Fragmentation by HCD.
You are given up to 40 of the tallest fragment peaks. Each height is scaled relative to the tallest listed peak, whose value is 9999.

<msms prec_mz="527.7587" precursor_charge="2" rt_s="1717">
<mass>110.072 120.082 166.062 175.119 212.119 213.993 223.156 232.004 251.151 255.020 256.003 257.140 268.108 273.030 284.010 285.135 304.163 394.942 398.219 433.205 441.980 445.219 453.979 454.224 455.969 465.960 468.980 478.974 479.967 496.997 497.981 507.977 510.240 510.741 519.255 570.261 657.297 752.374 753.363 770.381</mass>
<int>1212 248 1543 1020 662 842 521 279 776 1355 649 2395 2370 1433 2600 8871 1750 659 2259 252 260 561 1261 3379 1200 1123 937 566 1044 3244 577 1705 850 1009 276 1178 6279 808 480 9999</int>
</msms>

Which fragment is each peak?
175.119 → y1
304.163 → y2
433.205 → y3
570.261 → y4
657.297 → y5
770.381 → y6
454.224 → y7²⁺
285.135 → b2
398.219 → b3
752.374 → y6-H2O
445.219 → y7-H2O²⁺
257.140 → a2
223.156 → internal HL-CO
251.151 → internal HL
110.072 → immonium H
120.082 → immonium F

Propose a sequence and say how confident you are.
FHLSHEER (prob. 99%)